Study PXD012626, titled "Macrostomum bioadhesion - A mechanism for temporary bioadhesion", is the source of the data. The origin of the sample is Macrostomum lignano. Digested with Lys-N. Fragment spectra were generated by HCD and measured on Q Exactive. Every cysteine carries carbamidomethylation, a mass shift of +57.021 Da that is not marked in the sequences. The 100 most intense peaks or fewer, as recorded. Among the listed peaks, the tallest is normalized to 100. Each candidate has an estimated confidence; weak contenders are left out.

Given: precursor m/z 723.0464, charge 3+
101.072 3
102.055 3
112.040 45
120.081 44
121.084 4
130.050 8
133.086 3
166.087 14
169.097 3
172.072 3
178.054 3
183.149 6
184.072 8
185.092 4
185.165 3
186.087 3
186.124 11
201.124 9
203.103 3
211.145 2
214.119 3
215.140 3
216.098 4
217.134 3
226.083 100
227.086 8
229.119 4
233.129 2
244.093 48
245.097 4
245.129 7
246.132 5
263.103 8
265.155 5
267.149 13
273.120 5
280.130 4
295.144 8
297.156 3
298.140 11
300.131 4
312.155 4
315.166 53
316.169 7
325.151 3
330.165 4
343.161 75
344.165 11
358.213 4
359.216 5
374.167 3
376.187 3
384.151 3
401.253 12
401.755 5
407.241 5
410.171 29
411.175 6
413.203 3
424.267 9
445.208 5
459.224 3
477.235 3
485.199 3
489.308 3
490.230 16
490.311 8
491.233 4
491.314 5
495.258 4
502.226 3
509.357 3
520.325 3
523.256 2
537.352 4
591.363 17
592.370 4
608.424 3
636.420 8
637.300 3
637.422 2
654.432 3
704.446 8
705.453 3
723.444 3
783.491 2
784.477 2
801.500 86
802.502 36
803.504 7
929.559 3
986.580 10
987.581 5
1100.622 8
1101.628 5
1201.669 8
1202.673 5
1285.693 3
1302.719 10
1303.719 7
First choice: [+42.0106]-SNVFFDITTNGQPLGRIVF [near certain, 99%]
Chemical formula: C100H151N25O29
Error: +3.0 ppm
Explained intensity: 83%
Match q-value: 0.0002
Observed mass: 2166.117 Da
Interpreted peaks:
- 166.09: y1
- 265.16: y2
- 591.36: y5
- 704.45: y6
- 801.50: y7
- 401.25: y7^2
- 929.56: y8
- 986.58: y9
- 1100.62: y10
- 1201.67: y11
- 1302.72: y12
- 130.05: b1
- 244.09: b2
- 343.16: b3
- 490.23: b4
- 637.30: b5
- 784.48: y7-17
- 1285.69: y12-17
- 226.08: b2-18
- 325.15: b3-18
- 102.06: a1
- 216.10: a2
- 315.17: a3
- 172.07: int. NG
- 183.15: int. PL-28
- 185.09: int. TT-18
- 186.09: int. GQ
- 186.12: int. NV-28
- 201.12: int. DI-28
- 203.10: int. TT
- 211.15: int. PL
- 214.12: int. NV
- 215.14: int. IT
- 229.12: int. DI
- 263.10: int. FD
- 267.15: int. FF-28
- 273.12: int. TNG
- 295.14: int. FF
- 300.13: int. NGQ
- 312.16: int. DIT-18
- 330.17: int. DIT
- 374.17: int. TTNG
- 376.19: int. FDI
- 410.17: int. FFD
- 424.27: int. PLGR
- 477.24: int. FDIT
- 523.26: int. FFDI
- 537.35: int. PLGRI
- 636.42: int. PLGRIV
- 101.07: imm. Q
- 120.08: imm. F
- 121.08: imm. F iso1
- 227.09: b2-18 iso1
- 245.10: b2 iso1
- 316.17: a3 iso1
- 344.17: b3 iso1
- 401.76: y7^2 iso1
- 411.18: int. FFD iso1
- 491.23: b4 iso1
- 592.37: y5 iso1
- 637.42: int. PLGRIV iso1
- 705.45: y6 iso1
- 802.50: y7 iso1
- 803.50: y7 iso2
- 987.58: y9 iso1
- 1101.63: y10 iso1
- 1202.67: y11 iso1
- 1303.72: y12 iso1